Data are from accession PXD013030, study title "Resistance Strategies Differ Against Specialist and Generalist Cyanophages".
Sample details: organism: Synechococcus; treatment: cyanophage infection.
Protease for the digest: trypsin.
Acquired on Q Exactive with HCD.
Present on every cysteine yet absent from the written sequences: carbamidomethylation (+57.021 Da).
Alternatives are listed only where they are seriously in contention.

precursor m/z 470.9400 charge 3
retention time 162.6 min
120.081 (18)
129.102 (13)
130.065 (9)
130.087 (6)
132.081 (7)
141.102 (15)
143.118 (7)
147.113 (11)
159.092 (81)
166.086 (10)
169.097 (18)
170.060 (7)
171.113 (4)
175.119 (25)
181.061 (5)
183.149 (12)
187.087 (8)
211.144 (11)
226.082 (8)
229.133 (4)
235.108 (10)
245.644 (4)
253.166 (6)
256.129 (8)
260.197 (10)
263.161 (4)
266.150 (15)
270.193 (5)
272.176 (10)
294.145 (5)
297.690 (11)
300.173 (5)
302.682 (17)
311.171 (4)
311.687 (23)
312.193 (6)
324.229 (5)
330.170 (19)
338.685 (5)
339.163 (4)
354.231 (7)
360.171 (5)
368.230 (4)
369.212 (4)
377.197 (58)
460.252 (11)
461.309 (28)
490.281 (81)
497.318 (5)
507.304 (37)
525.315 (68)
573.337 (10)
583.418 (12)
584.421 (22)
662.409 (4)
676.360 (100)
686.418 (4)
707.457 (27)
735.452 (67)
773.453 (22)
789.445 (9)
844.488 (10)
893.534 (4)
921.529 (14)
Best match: LRPASPLWLMAR
Chance of being right: 0.99
Calculated monoisotopic mass: 1409.7966 Da
Bond coverage: 7 of 11
Order not shown by the fragments: L1-R2, P3-S5, M10-A11
Interpreted peaks:
y1	175.12
y3	377.20
y4	490.28
y4 2+	245.64
y5	676.36
y5 2+	338.69
y6	789.45
b2	270.19
b5	525.32
b5 2+	263.16
b6 2+	311.69
b7	735.45
b7 2+	368.23
b8	921.53
y3-NH3	360.17
y5-NH3 2+	330.17
b2-NH3	253.17
b5-H2O	507.30
b6-H2O 2+	302.68
a5	497.32
a7	707.46
a8	893.53
PA-CO internal	141.10
PA internal	169.10
PL-CO internal	183.15
PL internal	211.14
PAS internal	256.13
LW-CO internal	272.18
LW internal	300.17
ASPL internal	369.21
W immonium	159.09